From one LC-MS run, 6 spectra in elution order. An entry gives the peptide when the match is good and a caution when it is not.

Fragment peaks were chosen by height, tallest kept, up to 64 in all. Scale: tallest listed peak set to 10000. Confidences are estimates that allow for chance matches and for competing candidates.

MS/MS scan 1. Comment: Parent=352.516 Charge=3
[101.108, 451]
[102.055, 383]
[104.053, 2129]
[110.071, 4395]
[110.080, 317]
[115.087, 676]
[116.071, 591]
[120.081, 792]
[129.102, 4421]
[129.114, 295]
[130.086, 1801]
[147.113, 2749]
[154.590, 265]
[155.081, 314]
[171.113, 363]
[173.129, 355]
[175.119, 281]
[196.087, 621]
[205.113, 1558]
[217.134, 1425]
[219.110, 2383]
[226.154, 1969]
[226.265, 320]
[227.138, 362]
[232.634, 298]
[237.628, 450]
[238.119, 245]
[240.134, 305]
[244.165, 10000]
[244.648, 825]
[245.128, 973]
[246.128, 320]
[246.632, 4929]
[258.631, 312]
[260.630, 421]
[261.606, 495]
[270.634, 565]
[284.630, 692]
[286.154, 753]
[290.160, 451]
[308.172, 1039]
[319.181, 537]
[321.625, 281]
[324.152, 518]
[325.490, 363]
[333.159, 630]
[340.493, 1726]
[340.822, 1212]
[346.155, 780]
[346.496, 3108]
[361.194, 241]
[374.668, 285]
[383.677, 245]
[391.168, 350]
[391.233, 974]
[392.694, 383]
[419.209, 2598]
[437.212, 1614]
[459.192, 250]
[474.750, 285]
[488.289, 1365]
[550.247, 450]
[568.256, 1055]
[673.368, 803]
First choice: (ac)-HKEMPFPK, probability 0.90
Modifications: acetylation on the N-terminus
Molecular formula: C49H74N12O12S
Cleavages seen: 6 of 7
Annotated peaks: 101.11 -> imm K | 102.06 -> imm E | 104.05 -> imm M | 110.07 -> imm H | 120.08 -> imm F | 129.10 -> y1-H2O | 130.09 -> y1-NH3 | 147.11 -> y1 | 154.59 -> b2²⁺ | 217.13 -> int(PF-CO) | 219.11 -> b3²⁺ | 226.15 -> y2-H2O | 227.14 -> y2-NH3 | 244.17 -> y2 | 244.65 -> y4²⁺ | 245.13 -> int(PF) | 284.63 -> b4²⁺ | 290.16 -> b2-H2O | 308.17 -> b2 | 324.15 -> b5-H2O²⁺ | 333.16 -> b5²⁺ | 391.23 -> y3 | 419.21 -> b3-H2O | 437.21 -> b3 | 488.29 -> y4 | 550.25 -> b4-H2O | 568.26 -> b4

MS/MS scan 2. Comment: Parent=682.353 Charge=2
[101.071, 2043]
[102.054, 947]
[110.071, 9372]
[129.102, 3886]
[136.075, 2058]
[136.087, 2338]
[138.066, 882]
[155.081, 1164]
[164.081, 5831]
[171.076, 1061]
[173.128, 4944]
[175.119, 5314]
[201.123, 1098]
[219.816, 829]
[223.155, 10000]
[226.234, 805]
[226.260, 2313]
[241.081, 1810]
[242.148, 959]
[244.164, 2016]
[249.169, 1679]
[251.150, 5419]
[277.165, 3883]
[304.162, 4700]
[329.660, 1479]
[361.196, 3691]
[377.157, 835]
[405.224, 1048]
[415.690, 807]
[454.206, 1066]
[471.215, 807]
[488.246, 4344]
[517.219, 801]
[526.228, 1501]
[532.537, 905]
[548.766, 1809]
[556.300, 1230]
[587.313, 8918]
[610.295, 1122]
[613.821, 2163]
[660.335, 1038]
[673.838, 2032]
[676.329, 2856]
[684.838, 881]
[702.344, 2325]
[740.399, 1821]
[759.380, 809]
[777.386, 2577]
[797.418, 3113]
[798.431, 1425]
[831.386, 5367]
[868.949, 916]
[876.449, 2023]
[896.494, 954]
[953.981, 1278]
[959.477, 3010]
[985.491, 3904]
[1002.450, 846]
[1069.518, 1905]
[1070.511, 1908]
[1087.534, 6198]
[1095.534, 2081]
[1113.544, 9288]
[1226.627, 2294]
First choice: (+26)-HIQKEDVPSER, probability 0.50
Annotated peaks: 101.07 -> imm Q | 102.05 -> imm E | 110.07 -> imm H | 136.09 -> a1 | 164.08 -> b1 | 175.12 -> y1 | 242.15 -> int(IQ) | 249.17 -> a2 | 277.17 -> b2 | 304.16 -> y2 | 405.22 -> b3 | 471.22 -> y4-NH3 | 488.25 -> y4 | 587.31 -> y5 | 673.84 -> parent-NH3²⁺ | 702.34 -> y6 | 759.38 -> b6-H2O | 777.39 -> b6 | 831.39 -> y7 | 876.45 -> b7 | 959.48 -> y8 | 1069.52 -> y9-H2O | 1070.51 -> y9-NH3 | 1087.53 -> y9

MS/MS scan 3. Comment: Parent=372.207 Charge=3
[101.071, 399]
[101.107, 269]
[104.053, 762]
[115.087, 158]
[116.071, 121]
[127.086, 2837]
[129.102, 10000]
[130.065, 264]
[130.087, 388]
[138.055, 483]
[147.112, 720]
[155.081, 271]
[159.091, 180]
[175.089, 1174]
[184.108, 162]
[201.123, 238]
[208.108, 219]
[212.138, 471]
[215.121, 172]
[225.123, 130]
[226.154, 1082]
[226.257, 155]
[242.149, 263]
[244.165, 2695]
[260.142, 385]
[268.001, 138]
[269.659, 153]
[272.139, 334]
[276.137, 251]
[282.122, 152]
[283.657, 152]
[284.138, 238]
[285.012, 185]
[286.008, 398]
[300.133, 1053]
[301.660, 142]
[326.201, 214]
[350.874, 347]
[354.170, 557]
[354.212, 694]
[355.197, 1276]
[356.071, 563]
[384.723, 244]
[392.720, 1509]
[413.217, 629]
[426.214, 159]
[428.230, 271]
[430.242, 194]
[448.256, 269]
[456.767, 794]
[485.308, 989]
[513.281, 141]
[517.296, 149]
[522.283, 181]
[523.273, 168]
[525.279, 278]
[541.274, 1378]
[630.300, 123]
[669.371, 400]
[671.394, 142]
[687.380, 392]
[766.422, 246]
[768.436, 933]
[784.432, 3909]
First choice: AMKPW(ox)IQPK, probability 0.65; alternatively AMKP(ox)WIQPK, probability 0.05
The peaks do not settle the modification site.
Annotated peaks (top candidate): 101.07 -> imm Q | 101.11 -> imm K | 104.05 -> imm M | 129.10 -> y1-H2O | 130.09 -> y1-NH3 | 147.11 -> y1 | 159.09 -> imm W | 175.09 -> a2 | 226.15 -> y2-H2O | 244.17 -> y2 | 354.21 -> y3-H2O | 355.20 -> y3-NH3 | 392.72 -> y6²⁺ | 413.22 -> int(PW(ox)I) | 428.23 -> b4 | 448.26 -> y7-NH3²⁺ | 456.77 -> y7²⁺ | 485.31 -> y4 | 522.28 -> y8²⁺ | 541.27 -> int(PW(ox)IQ) | 630.30 -> b5 | 687.38 -> y5 | 784.43 -> y6

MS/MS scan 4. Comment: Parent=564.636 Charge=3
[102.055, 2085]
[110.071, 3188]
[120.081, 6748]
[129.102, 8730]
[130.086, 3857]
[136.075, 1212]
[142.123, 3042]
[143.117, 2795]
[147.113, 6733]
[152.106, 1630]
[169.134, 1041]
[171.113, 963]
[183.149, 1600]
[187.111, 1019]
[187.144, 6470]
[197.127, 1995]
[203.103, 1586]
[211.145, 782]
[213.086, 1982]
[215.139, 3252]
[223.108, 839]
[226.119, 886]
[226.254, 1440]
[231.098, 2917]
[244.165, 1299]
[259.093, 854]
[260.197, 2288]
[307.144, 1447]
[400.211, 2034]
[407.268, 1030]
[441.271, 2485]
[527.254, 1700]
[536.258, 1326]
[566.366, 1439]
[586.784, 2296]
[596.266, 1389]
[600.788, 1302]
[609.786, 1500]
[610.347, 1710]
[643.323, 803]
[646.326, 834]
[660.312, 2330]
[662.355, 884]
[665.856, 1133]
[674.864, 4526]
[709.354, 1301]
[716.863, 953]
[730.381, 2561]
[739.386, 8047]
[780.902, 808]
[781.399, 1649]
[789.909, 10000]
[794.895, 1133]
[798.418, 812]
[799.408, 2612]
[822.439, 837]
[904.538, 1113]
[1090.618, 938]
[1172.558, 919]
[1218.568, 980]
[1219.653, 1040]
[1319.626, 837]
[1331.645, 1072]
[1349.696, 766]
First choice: LTEEEK(cm)NRLNFLK, probability 0.75
Annotated peaks: 102.06 -> imm E | 120.08 -> imm F | 129.10 -> y1-H2O | 130.09 -> y1-NH3 | 147.11 -> y1 | 187.14 -> a2 | 197.13 -> b2-H2O | 203.10 -> int(TE-CO) | 213.09 -> int(TE-H2O) | 215.14 -> b2 | 231.10 -> int(TE) | 259.09 -> int(EE) | 260.20 -> y2 | 407.27 -> y3 | 610.35 -> y9²⁺ | 643.32 -> b10²⁺ | 665.86 -> y10-H2O²⁺ | 674.86 -> y10²⁺ | 716.86 -> b11²⁺ | 730.38 -> y11-H2O²⁺ | 739.39 -> y11²⁺ | 780.90 -> y12-H2O²⁺ | 781.40 -> y12-NH3²⁺ | 789.91 -> y12²⁺ | 904.54 -> y7

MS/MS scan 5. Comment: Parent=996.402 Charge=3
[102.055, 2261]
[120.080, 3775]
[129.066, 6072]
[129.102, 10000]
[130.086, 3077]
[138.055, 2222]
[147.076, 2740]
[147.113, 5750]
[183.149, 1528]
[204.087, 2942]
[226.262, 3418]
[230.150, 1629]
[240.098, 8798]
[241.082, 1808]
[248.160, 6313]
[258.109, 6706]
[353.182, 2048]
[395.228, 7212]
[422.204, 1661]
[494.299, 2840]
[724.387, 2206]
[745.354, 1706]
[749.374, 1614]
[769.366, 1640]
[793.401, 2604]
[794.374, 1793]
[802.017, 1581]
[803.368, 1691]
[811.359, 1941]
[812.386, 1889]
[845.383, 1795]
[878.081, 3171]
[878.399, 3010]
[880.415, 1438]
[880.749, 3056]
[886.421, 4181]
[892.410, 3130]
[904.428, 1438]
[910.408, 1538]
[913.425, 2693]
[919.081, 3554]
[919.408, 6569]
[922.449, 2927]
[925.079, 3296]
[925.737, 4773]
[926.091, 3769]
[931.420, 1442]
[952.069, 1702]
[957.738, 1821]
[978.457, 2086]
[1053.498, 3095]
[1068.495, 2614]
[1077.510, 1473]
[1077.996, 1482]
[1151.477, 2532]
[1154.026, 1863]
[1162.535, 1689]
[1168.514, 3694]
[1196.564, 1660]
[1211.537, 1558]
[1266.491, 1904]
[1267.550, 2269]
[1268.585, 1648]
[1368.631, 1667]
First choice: EQLS(ph)TS(ph)EENSKKTVDMES(ph)TEVFTK, probability 0.25; alternatively EQLS(ph)TSEENS(ph)KKTVDMES(ph)TEVFTK, probability 0.15; alternatively EQLST(ph)S(ph)EENSKKTVDMES(ph)TEVFTK, probability 0.15; alternatively EQLS(ph)T(ph)SEENSKKTVDMES(ph)TEVFTK, probability 0.15
The peaks do not settle the modification site.
Annotated peaks (top candidate): 102.06 -> a1 | 120.08 -> imm F | 129.10 -> y1-H2O | 130.09 -> y1-NH3 | 147.11 -> y1 | 230.15 -> y2-H2O | 240.10 -> b2-H2O | 241.08 -> b2-NH3 | 248.16 -> y2 | 258.11 -> b2 | 353.18 -> b3-H2O | 395.23 -> y3 | 494.30 -> y4 | 724.39 -> y6 | 793.40 -> y7-H3PO4 | 922.45 -> y8-H3PO4 | 1053.50 -> y9-H3PO4 | 1151.48 -> y9 | 1168.51 -> y10-H3PO4 | 1266.49 -> y10 | 1368.63 -> y12-H3PO4

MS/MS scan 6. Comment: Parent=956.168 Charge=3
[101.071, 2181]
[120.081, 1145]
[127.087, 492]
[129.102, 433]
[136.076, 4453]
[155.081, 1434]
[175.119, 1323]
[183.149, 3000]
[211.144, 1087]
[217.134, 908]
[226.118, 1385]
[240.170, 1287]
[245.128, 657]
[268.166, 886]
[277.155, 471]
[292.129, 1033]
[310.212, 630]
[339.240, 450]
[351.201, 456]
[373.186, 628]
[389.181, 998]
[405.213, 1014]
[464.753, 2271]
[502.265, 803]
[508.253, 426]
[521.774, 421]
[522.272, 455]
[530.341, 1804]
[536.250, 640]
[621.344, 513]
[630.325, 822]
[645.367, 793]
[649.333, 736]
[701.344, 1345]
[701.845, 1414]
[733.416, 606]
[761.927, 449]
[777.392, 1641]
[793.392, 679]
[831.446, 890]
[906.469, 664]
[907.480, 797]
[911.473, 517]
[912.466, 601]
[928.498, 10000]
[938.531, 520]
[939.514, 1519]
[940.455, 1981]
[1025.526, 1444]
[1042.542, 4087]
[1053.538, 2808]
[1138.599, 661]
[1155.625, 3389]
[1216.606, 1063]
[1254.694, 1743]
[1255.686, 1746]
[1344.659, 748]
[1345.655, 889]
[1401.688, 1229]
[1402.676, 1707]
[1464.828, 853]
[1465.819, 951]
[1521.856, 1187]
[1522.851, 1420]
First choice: none found

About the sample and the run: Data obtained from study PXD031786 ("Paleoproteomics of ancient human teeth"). The biological material was derived from Homo sapiens. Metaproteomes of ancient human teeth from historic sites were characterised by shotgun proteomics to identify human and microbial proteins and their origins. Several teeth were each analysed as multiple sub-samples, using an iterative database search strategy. Sample details: material: ancient tooth. Proteins were subjected to digestion with trypsin. Acquisition instrument: Orbitrap Exploris 480.